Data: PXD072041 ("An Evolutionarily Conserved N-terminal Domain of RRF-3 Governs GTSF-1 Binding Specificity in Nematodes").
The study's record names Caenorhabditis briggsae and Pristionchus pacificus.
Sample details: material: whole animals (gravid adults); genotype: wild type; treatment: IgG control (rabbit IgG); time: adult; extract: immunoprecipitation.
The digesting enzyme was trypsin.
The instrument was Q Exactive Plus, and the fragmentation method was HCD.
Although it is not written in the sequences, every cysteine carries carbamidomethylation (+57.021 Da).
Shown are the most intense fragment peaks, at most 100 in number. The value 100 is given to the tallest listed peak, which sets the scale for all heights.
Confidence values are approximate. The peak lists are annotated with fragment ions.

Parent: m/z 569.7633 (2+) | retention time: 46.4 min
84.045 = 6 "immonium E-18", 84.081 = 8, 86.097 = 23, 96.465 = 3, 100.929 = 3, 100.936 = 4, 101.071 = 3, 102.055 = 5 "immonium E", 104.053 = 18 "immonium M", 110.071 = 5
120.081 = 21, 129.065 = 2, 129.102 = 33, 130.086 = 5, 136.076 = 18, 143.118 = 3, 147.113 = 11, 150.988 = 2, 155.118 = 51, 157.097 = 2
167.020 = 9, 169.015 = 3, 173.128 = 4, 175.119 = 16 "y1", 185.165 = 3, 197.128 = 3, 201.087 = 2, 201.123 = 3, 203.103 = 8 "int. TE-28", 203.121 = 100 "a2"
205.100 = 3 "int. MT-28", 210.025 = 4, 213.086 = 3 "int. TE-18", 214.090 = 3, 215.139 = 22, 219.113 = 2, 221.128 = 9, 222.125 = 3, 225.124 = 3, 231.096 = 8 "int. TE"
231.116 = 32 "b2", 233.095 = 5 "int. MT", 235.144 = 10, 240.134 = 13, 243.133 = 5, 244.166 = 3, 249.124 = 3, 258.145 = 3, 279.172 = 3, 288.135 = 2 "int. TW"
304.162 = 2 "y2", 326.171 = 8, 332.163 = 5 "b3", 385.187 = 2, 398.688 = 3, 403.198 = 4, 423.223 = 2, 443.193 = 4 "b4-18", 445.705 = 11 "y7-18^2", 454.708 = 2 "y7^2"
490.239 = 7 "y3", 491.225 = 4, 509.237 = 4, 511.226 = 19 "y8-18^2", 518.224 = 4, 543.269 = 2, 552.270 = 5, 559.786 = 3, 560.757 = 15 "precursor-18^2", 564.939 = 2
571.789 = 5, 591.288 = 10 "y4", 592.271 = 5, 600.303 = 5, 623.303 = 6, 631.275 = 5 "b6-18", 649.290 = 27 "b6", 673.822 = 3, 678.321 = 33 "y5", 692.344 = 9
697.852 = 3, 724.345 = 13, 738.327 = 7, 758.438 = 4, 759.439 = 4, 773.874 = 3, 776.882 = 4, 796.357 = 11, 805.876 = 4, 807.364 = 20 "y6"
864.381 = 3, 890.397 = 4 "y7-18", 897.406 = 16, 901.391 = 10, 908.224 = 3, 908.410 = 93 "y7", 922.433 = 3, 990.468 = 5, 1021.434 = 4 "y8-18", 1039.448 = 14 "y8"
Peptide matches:
1) VMTESTWER 99%
PTMs: none
Elemental formula: C48H75N13O17S
Bond coverage: 8 of 8
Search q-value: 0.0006
Protein match: Col-41 (WBGene00107748, A0A2A6BB81)
Protein's organism: Pristionchus pacificus
Precursor neutral mass: 1137.512 Da
Residues the ladder does not order: none